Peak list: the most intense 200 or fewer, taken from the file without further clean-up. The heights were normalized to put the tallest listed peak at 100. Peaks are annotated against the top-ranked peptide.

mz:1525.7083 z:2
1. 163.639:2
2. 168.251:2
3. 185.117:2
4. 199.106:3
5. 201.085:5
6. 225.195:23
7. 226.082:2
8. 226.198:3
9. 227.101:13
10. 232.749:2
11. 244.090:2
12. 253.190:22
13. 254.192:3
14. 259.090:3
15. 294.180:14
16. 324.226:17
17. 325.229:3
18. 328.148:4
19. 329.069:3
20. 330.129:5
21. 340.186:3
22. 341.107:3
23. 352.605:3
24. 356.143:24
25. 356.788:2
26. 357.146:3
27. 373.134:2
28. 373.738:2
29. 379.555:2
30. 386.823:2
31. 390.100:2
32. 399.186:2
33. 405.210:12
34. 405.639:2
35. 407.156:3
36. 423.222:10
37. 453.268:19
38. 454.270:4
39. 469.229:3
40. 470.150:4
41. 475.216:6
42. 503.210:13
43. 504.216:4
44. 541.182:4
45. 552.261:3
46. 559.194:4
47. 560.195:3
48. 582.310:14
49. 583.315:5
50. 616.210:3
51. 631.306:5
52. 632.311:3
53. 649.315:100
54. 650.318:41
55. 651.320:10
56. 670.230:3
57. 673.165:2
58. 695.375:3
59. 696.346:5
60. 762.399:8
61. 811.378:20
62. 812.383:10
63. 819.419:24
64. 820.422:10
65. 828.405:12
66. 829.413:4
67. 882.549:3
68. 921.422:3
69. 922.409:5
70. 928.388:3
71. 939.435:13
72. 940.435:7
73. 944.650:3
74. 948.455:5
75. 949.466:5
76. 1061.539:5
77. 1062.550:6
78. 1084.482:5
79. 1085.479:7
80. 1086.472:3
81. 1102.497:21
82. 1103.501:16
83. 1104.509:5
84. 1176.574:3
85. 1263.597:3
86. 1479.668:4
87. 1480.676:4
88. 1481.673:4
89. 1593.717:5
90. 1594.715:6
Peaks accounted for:
649.32 y5
650.32 y5 iso1
356.14 internal PEE
819.42 y7
225.20 a2
253.19 b2
1102.50 b9
811.38 b7
453.27 b4
324.23 b3
1103.50 b9 iso1
294.18 y2
582.31 b5
227.10 internal PE
939.44 b8
503.21 internal PEEF
405.21 y3-H2O
423.22 y3
820.42 y7 iso1
651.32 y5 iso2
812.38 b7 iso1
762.40 y6
940.44 b8 iso1
1085.48 b9-NH3
1062.55 y9 iso1
1594.72 y14 iso1
1061.54 y9
1593.72 y14
949.47 y8 iso1
948.46 y8
922.41 b8-NH3
583.32 b5 iso1
201.09 internal AE
696.35 b6
330.13 internal AEE
1084.48 b9-H2O
1104.51 b9 iso2
631.31 y5-H2O
454.27 b4 iso1
1479.67 y13
1481.67 y13 iso2
1480.68 y13 iso1
504.22 internal PEEF iso1
632.31 y5-H2O iso1
552.26 y4
199.11 internal PE-CO
259.09 internal EE
340.19 internal LPE
1263.60 y11
921.42 b8-H2O
407.16 internal DQY
1176.57 y10
357.15 internal PEE iso1
325.23 b3 iso1
226.20 a2 iso1
469.23 internal LPEE
254.19 b2 iso1
373.13 internal EEN
244.09 internal EN
226.08 internal EN-H2O
First choice: (+26)-LLAEENDQYLELNSESDLEGLPEEFK
Confidence: very likely, 90%
Lower-ranked matches: none
PTMs: an acetaldehyde adduct on the N-terminus | From protein: Peptidyl-dipeptidase Dcp (Fjoh_1608, A5FJI3) | Protein positions: 181-206

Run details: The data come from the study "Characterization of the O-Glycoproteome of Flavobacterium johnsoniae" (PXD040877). Derived from Flavobacterium johnsoniae UW101. Proteins were cut into peptides with trypsin. Acquired on Orbitrap Fusion Lumos.